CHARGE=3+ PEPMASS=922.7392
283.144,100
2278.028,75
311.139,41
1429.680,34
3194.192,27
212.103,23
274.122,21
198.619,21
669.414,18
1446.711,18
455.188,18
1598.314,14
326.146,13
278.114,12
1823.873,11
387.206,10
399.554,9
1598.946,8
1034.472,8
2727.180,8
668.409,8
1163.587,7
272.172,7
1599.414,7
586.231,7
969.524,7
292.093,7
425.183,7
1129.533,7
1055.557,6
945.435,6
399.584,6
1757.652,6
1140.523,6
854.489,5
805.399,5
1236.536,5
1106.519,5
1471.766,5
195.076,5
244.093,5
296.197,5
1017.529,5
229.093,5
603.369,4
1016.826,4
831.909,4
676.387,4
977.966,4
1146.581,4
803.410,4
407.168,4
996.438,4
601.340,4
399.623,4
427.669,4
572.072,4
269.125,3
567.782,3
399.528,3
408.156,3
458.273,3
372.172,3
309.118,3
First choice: FYNPNNEM[+15.9949]MYPGEENLMFTRPR
Match confidence: uncertain
Other candidates: FYNPNNEMM[+15.9949]YPGEENLMFTRPR - outside chance
Peak annotations under the best match: {"272.172": "y2", "676.387": "y5", "1163.587": "y9", "1446.711": "y12", "805.399": "y13²⁺", "311.139": "b2", "425.183": "b3", "1017.529": "y8-NH3", "1146.581": "y9-NH3", "1429.680": "y12-NH3", "2278.028": "y19-CH4SO", "407.168": "b3-H2O", "408.156": "b3-NH3", "283.144": "a2", "326.146": "int(NPN)", "455.188": "int(PNNE)"}

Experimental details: Source species: Schistosoma mansoni. Recorded for this sample: material: esophageal fragment; time: adult, 45 days after mouse infection. The digest was prepared with trypsin.